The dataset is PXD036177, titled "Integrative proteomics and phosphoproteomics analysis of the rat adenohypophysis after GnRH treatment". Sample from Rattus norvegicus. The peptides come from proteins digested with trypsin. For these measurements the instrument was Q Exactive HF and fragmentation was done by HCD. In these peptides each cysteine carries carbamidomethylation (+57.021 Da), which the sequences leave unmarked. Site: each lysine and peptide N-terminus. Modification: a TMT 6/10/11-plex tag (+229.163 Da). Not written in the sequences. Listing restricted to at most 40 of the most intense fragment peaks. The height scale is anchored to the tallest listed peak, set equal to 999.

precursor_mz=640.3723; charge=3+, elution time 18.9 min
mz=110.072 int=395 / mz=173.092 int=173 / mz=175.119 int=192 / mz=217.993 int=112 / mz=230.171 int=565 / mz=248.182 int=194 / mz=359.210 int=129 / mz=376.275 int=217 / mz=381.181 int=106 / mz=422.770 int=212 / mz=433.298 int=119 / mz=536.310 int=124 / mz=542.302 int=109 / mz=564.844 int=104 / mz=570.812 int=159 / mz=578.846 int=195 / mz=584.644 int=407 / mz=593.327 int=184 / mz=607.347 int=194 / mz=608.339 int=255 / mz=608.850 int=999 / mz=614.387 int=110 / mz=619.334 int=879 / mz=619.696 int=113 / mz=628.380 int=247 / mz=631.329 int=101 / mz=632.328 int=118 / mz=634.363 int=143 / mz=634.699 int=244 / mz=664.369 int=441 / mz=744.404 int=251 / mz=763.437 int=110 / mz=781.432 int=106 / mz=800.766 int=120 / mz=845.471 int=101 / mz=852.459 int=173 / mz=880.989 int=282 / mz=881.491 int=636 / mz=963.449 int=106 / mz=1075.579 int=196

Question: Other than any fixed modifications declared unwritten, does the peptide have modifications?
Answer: No modification to report.

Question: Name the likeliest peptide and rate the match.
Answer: EQKPNTVACGK (confidence 99%)

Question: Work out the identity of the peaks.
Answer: intact tag at 230.171, b1 at 359.210, y1 at 376.275, b3++ at 422.770, y2 at 433.298, b6++ at 578.846, y3 at 593.327, b7++ at 628.380, precursor-H2O+++ at 634.363, precursor-NH3+++ at 634.699, y4 at 664.369, y5 at 763.437, y8 at 1075.579

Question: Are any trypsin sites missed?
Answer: The peptide contains none.

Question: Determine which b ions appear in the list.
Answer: b1, b3, b6 and b7.

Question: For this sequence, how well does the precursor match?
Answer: Referenced to the computed m/z of 640.3711, the error is +1.9 ppm.